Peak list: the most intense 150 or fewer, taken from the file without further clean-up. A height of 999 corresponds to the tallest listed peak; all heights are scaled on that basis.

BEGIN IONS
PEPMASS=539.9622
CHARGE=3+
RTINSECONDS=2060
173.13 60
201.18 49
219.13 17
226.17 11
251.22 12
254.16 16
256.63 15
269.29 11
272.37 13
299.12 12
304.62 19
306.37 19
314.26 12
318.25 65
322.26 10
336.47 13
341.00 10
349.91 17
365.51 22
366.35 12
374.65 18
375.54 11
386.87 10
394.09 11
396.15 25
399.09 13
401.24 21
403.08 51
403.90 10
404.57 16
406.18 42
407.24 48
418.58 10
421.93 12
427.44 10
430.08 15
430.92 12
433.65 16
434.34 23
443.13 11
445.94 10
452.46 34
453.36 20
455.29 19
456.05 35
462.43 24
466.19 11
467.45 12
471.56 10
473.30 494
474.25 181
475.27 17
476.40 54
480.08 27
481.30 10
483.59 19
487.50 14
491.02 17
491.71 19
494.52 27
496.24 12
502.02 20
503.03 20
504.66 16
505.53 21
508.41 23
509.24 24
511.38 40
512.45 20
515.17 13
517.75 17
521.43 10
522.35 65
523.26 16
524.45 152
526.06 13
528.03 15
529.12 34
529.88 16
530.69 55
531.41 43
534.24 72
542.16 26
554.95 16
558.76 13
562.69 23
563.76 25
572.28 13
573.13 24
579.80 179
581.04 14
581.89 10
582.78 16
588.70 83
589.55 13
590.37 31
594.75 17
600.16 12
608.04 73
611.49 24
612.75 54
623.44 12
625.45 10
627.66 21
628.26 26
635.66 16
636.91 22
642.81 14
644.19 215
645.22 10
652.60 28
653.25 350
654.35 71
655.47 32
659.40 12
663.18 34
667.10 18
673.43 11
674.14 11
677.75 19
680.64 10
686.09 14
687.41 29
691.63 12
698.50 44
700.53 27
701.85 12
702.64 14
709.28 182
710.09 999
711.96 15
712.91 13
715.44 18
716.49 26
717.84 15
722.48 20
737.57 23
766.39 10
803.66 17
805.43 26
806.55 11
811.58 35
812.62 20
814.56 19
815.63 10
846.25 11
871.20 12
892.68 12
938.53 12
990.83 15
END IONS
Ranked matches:
  SLIEQHVISHAVER (99%)
Monoisotopic mass: 1616.8635 Da
Error: +0.8 ppm
Share of listed intensity explained: 33%
Bond coverage: 8 of 13
Precursor neutral mass: 1616.865 Da
Order taken from the database: S1-L2, H6-V7, H10-E13
Matched peaks:
- y5, 611.49
- y6, 698.50
- y7, 811.58
- y9++, 524.45
- y10++, 588.70
- y11++, 653.25
- y12++, 709.28
- y12+++, 473.30
- b2, 201.18
- b13++, 722.48
- a2, 173.13
- y10-NH3++ or y10-H2O++, 579.80
- y11-H2O++ or y11-NH3++, 644.19
- y7 iso1, 812.62

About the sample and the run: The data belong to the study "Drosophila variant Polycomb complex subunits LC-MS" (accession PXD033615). Species sampled: Drosophila melanogaster. Sample conditions: material: embryo nuclear extract; time: 12 to 24 h embryos; treatment: bait Jarid2; genotype: BioTAP-tagged transgenic line; method: BioTAP-XL affinity purification. The protease used was trypsin. The method of fragmentation was CID. The fragment scans are low resolution (about ±0.5 m/z).